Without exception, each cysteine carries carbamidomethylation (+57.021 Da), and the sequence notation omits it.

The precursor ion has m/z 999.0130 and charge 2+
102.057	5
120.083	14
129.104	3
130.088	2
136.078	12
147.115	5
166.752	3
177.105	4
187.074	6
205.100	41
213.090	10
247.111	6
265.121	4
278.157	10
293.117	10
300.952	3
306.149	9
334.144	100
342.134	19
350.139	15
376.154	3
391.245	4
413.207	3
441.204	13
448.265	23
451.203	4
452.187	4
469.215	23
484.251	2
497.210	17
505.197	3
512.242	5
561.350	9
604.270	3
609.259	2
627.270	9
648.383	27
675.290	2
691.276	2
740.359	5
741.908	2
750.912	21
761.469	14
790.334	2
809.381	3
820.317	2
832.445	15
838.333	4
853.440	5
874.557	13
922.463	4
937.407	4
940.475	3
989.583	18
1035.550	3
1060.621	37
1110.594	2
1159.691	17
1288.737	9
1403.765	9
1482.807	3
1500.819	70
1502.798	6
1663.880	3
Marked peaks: {"E immonium": 102.057, "F immonium": 120.083, "y1-H2O": 129.104, "y1-NH3": 130.088, "Y immonium": 136.078, "y1": 147.115, "a2": 177.105, "internal GE": 187.074, "b2": 205.100, "internal PD": 213.090, "internal EY-CO": 265.121, "y2": 278.157, "internal EY": 293.117, "a3": 306.149, "b3": 334.144, "internal PDE": 342.134, "internal GEY": 350.139, "internal YPD": 376.154, "y3": 391.245, "internal PDEV": 441.204, "y4": 448.265, "a4": 469.215, "b4": 497.210, "internal EYPD": 505.197, "internal PDEVA": 512.242, "y5": 561.350, "internal PDEVAD": 627.270, "y6": 648.383, "b6-H2O": 691.276, "y14-H2O++": 741.908, "y14++": 750.912, "y7": 761.469, "y15++": 832.445, "b7": 838.333, "y8": 874.557, "b8": 937.407, "y9": 989.583, "y10": 1060.621, "y11": 1159.691, "y12": 1288.737, "y13": 1403.765, "y14-H2O": 1482.807, "y14": 1500.819, "y15": 1663.880}
Sequences that fit:
* FGEYPDEVADLLSIGLMK (0.99)
Modifications: none
Elemental formula: C91H141N19O29S
Calculated mass: 1995.9863 Da
Intensity explained: 90%
Cleavages seen: 16 of 17
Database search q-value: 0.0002
Source protein: Transcription-repair-coupling factor (mfd, A0A7Z8G450)
Organism: Carnobacterium divergens

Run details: Sample conditions: material: bacterial cells; medium: meat simulation medium; time: exponential growth phase. enzyme=trypsin. Run on Q Exactive HF-X, fragmented with HCD.